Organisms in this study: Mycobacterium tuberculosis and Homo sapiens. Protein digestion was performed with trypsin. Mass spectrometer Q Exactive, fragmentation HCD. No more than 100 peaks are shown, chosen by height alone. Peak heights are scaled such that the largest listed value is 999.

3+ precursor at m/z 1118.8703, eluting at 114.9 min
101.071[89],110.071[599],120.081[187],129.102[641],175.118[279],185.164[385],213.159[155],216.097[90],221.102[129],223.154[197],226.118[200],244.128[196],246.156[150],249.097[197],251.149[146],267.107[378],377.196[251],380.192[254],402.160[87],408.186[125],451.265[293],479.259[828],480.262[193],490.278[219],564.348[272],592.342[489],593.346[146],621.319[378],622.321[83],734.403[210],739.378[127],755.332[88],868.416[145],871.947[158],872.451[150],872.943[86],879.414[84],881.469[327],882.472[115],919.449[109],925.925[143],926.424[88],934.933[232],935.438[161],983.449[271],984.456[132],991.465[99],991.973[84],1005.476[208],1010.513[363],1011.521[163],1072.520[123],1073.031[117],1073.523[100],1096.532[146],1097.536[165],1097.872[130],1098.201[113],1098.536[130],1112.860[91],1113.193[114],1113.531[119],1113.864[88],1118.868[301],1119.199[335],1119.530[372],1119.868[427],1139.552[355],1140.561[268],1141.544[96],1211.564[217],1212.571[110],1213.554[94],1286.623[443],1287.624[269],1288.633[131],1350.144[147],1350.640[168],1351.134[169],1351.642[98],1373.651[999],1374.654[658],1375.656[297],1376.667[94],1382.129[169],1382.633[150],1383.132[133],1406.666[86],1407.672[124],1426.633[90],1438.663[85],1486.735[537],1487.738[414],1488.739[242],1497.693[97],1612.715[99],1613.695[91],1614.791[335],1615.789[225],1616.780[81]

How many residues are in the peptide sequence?
It contains 28 residues.

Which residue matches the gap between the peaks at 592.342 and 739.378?
Measured gap 147.036 versus residue mass 147.035: a match to methionine (M) with oxidation.

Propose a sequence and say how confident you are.
* VIEHIM(+15.99)EDLDTNADKQLSFEEFIMLMAR	firm

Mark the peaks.
175.118  y1
246.156  y2
377.196  y3
490.278  y4
621.319  y5
734.403  y6
881.469  y7
1010.513  y8
1139.552  y9
1286.623  y10
1373.651  y11
1486.735  y12
1614.791  y13
871.947  y14++
1072.520  y18++
1382.129  y23++
1438.663  y24++
213.159  b2
479.259  b4
592.342  b5
739.378  b6
868.416  b7
983.449  b8
1096.532  b9
1211.564  b10
1426.633  b12
1497.693  b13
1612.715  b14
934.933  b16++
991.465  b17++
1406.666  y24-CH4SO++
919.449  b8-CH4SO
925.925  b16-H2O++
185.164  a2
451.265  a4
564.348  a5
1097.536  precursor-CH4SO+++
1112.860  precursor-H2O+++
1118.868  precursor+++
216.097  internal TN
223.154  internal HI-CO
244.128  internal DK
249.097  internal EH-H2O
251.149  internal HI
267.107  internal EH
380.192  internal IEH
402.160  internal DTNA
101.071  Q immonium
110.071  H immonium
120.081  F immonium
480.262  b4 isotope
593.346  b5 isotope
622.321  y5 isotope
872.451  y14++ isotope
882.472  y7 isotope
926.424  b16-H2O++ isotope
935.438  b16++ isotope
984.456  b8 isotope
991.973  b17++ isotope
1011.521  y8 isotope
1073.031  y18++ isotope
1097.872  precursor-CH4SO+++ isotope
1098.201  precursor-CH4SO+++ 2nd isotope
1098.536  precursor-CH4SO+++ 3rd isotope
1113.193  precursor-H2O+++ isotope
1113.531  precursor-H2O+++ 2nd isotope
1113.864  precursor-H2O+++ 3rd isotope
1119.199  precursor+++ isotope
1119.530  precursor+++ 2nd isotope
1119.868  precursor+++ 3rd isotope
1140.561  y9 isotope
1212.571  b10 isotope
1287.624  y10 isotope
1288.633  y10 2nd isotope
1374.654  y11 isotope
1375.656  y11 2nd isotope
1376.667  y11 3rd isotope
1382.633  y23++ isotope
1383.132  y23++ 2nd isotope
1487.738  y12 isotope
1488.739  y12 2nd isotope
1615.789  y13 isotope
1616.780  y13 2nd isotope